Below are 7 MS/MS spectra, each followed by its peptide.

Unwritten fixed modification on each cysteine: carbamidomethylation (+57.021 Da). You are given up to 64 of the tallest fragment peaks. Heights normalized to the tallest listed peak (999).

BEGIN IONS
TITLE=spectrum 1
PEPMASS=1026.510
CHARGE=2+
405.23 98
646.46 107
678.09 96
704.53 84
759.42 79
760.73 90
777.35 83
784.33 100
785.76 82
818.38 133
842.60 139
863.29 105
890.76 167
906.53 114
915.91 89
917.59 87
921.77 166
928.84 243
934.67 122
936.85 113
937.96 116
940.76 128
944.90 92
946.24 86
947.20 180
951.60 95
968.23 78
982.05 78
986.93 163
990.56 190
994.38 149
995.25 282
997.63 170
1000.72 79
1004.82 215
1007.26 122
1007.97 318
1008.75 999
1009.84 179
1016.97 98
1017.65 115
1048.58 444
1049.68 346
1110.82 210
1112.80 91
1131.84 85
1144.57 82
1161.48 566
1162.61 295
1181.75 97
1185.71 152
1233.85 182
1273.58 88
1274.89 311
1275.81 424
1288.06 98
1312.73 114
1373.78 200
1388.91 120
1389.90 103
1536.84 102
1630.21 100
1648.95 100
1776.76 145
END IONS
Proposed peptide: WISQYVLLDDNATQEQK picked at isotope +1 (confident, 99%)
PTMs: none
Monoisotopic mass: 2050.0007 Da
Identified fragments: 704.53 y6, 818.38 y7, 1048.58 y9, 1161.48 y10, 1274.89 y11, 1373.78 y12, 1536.84 y13, 777.35 b6, 890.76 b7, 1233.85 b10, 1776.76 b15, 1144.57 y10-NH3, 759.42 b6-H2O, 1016.97 p-H2O²⁺, 1049.68 y9+i, 1162.61 y10+i

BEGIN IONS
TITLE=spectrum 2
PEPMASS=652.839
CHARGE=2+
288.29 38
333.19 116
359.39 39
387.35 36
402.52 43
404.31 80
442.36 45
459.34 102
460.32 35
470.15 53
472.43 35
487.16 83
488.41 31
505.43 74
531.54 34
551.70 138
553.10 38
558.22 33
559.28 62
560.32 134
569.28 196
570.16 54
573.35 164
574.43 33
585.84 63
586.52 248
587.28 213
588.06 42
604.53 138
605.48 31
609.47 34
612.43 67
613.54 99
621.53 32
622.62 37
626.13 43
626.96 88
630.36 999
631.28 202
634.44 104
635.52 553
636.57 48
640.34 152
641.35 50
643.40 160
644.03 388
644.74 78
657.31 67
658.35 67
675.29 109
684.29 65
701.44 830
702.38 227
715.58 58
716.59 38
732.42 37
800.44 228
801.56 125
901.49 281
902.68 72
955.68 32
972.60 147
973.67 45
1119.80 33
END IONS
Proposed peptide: ANFATVAGNGNLR (confident, 99%)
PTMs: none
Monoisotopic mass: 1303.6633 Da
Identified fragments: 288.29 y2, 459.34 y4, 573.35 y5, 630.36 y6, 701.44 y7, 800.44 y8, 901.49 y9, 972.60 y10, 560.32 y11²⁺, 333.19 b3, 404.31 b4, 675.29 b7, 732.42 b8, 684.29 y7-NH3, 657.31 b7-H2O, 658.35 b7-NH3, 487.16 b5-H2O or y10²⁺, 644.03 p-H2O²⁺, 460.32 y4+i, 574.43 y5+i, 631.28 y6+i, 702.38 y7+i, 801.56 y8+i, 902.68 y9+i, 973.67 y10+i

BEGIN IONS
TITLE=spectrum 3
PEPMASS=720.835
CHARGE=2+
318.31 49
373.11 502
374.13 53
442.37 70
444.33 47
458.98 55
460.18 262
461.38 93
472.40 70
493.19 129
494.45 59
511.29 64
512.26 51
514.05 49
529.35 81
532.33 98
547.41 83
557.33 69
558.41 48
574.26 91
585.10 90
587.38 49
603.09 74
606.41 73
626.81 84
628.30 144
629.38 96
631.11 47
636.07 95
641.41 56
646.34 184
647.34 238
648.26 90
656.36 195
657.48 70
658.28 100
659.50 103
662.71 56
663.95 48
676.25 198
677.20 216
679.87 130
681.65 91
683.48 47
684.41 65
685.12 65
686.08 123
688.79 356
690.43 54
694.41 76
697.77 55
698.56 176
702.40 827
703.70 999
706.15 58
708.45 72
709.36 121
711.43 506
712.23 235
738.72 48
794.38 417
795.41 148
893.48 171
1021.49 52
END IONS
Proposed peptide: LGM(+15.99)TQVFDENNR picked at isotope +1 (confident, 99%)
PTMs: oxidation on M3
Monoisotopic mass: 1438.6511 Da
Identified fragments: 532.33 y4, 647.34 y5, 794.38 y6, 893.48 y7, 1021.49 y8, 511.29 y8²⁺, 318.31 b3, 547.41 b5, 646.34 b6, 529.35 b5-H2O, 628.30 b6-H2O, 711.43 p-H2O²⁺, 648.26 y5+i, 795.41 y6+i

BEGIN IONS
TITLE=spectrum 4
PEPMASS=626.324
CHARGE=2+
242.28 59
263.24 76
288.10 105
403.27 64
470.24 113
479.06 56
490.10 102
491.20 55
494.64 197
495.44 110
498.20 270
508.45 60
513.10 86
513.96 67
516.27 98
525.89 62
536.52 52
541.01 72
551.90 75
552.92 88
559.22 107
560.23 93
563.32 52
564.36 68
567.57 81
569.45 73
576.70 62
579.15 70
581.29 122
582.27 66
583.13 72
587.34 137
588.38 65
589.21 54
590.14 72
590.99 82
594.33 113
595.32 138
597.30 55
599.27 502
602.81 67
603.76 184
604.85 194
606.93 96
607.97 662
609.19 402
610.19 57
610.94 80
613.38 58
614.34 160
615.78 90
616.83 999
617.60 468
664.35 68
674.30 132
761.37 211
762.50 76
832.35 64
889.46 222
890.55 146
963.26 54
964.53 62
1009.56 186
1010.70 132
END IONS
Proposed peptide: FDVGASSALDLR picked at isotope +1 (confident, 99%)
PTMs: none
Monoisotopic mass: 1249.6303 Da
Identified fragments: 288.10 y2, 403.27 y3, 516.27 y4, 587.34 y5, 674.30 y6, 761.37 y7, 832.35 y8, 889.46 y9, 494.64 y10²⁺, 490.10 b5, 664.35 b7, 963.26 b10, 498.20 y4-H2O, 559.22 b6-H2O, 616.83 p-H2O²⁺, 588.38 y5+i, 762.50 y7+i, 890.55 y9+i

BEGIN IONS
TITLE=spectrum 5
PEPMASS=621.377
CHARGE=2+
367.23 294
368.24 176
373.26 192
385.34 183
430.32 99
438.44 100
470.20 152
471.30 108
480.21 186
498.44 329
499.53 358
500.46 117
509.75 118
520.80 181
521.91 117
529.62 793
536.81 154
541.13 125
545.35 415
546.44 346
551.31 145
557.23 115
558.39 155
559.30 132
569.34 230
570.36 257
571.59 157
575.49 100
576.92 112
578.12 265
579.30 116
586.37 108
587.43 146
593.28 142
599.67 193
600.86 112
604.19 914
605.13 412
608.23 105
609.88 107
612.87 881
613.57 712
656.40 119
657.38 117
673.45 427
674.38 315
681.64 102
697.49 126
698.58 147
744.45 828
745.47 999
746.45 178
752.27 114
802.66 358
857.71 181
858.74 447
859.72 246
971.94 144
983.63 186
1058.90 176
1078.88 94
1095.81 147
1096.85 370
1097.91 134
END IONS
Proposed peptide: ALSLLAQN(+0.98)GLIK (confident, 98%)
PTMs: deamidation on N8
Monoisotopic mass: 1240.7391 Da
Identified fragments: 373.26 y3, 430.32 y4, 545.35 y5, 673.45 y6, 744.45 y7, 529.62 y10²⁺, 385.34 b4, 498.44 b5, 569.34 b6, 697.49 b7, 656.40 y6-NH3, 367.23 b4-H2O, 551.31 b6-H2O, 612.87 p-H2O²⁺

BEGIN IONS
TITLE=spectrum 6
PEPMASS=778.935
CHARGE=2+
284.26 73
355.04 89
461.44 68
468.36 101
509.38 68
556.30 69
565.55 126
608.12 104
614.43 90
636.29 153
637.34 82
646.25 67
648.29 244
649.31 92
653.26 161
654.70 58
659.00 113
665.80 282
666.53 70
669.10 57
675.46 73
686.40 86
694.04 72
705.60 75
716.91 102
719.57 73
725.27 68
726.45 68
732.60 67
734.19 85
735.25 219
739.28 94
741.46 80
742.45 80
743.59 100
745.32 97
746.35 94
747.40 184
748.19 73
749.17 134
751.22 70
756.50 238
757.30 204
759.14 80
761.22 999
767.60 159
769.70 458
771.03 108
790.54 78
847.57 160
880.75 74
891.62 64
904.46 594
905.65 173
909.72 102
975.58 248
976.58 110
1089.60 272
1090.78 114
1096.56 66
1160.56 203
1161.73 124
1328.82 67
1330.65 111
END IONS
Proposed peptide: ILGLANAGGDTINSIK (confident, 99%)
PTMs: none
Monoisotopic mass: 1555.8570 Da
Identified fragments: 461.44 y4, 675.46 y6, 790.54 y7, 847.57 y8, 904.46 y9, 975.58 y10, 1089.60 y11, 1160.56 y12, 1330.65 y14, 665.80 y14²⁺, 284.26 b3, 468.36 b5, 653.26 b7, 767.60 b9, 1096.56 b12, 556.30 y5-H2O, 565.55 b6-NH3, 636.29 b7-NH3, 769.70 p-H2O²⁺, 637.34 b7-NH3+i, 905.65 y9+i, 976.58 y10+i, 1090.78 y11+i, 1161.73 y12+i

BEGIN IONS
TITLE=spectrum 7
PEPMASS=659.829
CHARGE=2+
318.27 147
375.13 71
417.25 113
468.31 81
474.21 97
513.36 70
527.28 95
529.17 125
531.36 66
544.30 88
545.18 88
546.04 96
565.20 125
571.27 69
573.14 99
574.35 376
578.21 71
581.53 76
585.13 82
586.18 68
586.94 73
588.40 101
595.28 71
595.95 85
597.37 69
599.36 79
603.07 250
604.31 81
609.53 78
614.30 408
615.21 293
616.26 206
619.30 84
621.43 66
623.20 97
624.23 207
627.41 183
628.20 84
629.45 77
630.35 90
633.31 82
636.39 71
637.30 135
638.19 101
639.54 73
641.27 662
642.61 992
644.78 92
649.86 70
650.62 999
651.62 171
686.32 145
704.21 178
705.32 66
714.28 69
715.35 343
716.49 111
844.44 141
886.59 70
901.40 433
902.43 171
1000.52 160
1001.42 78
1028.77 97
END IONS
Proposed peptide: GLM(+15.99)VGETPNIDR picked at isotope +1 (confident, 99%)
PTMs: oxidation on M3
Monoisotopic mass: 1316.6395 Da
Identified fragments: 614.30 y5, 715.35 y6, 844.44 y7, 901.40 y8, 1000.52 y9, 574.35 y10²⁺, 318.27 b3, 417.25 b4, 474.21 b5, 704.21 b7, 597.37 y5-NH3, 686.32 b7-H2O, 650.62 p-H2O²⁺, 705.32 b7+i, 716.49 y6+i, 902.43 y8+i, 1001.42 y9+i

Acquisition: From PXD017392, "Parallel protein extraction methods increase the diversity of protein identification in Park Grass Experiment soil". Digestion enzyme: trypsin. Instrument for these spectra: LTQ Orbitrap. Fragment m/z values are accurate only to about 0.5.